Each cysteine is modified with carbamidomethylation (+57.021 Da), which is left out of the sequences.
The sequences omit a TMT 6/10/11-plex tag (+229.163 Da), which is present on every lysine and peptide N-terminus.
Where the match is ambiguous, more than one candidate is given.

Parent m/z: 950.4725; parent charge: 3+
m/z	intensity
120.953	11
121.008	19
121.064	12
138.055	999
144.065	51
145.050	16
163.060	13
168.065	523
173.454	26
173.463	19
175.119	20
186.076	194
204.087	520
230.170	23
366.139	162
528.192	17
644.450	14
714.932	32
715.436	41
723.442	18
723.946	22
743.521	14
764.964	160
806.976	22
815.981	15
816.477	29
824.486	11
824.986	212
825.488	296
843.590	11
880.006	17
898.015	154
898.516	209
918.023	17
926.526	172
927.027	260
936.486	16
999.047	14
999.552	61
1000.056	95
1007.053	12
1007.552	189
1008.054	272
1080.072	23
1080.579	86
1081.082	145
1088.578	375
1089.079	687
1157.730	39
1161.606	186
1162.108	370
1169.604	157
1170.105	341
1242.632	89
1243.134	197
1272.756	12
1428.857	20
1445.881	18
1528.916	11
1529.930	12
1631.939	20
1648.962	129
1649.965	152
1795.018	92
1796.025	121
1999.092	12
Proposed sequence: GKVVSVEN[Glycan:HexNAc3Hex4Fuc1]R
Probability correct: 0.90
Could also be: -
Modified residues: an N-glycan of composition HexNAc3Hex4Fuc1 on N8
Chemical formula: C111[13C]8H203N19[15N]2O57
Intensity explained: 80%
Protein match: Zona pellucida-binding protein 1 (ZPBP, Q9BS86)
Protein positions: 107-115
Taxon: Homo sapiens
Neutral mass: 2848.396 Da
Order not fixed by the main ion series: G1-K2, V4-E7
Fragment ions: 175.12 -> y1 | 644.45 -> b2 | 743.52 -> b3 | 1157.73 -> b7 | 138.06 -> ox HexNAc fragment | 144.07 -> ox HexNAc fragment | 168.07 -> ox HexNAc-2H2O | 186.08 -> ox HexNAc-H2O | 204.09 -> ox HexNAc | 366.14 -> ox HexHexNAc | 528.19 -> ox Hex2HexNAc | 723.44 -> Y0(2+) | 824.99 -> Y1(2+) | 898.02 -> Y1+Fuc(2+) | 926.53 -> Y2(2+) | 999.55 -> Y2+Fuc(2+) | 1007.55 -> Y3(2+) | 1088.58 -> Y4(2+) | 1169.60 -> Y5(2+) | 1445.88 -> Y0 | 1648.96 -> Y1 | 1795.02 -> Y1+Fuc | 230.17 -> whole tag | 723.95 -> Y0(2+) isotope | 825.49 -> Y1(2+) isotope | 898.52 -> Y1+Fuc(2+) isotope | 927.03 -> Y2(2+) isotope | 1000.06 -> Y2+Fuc(2+) isotope | 1008.05 -> Y3(2+) isotope | 1089.08 -> Y4(2+) isotope | 1170.11 -> Y5(2+) isotope | 1649.97 -> Y1 isotope | 1796.03 -> Y1+Fuc isotope

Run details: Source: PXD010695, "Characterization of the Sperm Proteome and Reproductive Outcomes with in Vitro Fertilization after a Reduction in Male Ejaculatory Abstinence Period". Source species: Homo sapiens. Sample details: material: sperm from semen; clinical group: normal. Enzymatic digestion was performed using trypsin. Fragment spectra were generated by HCD and measured on Orbitrap Fusion.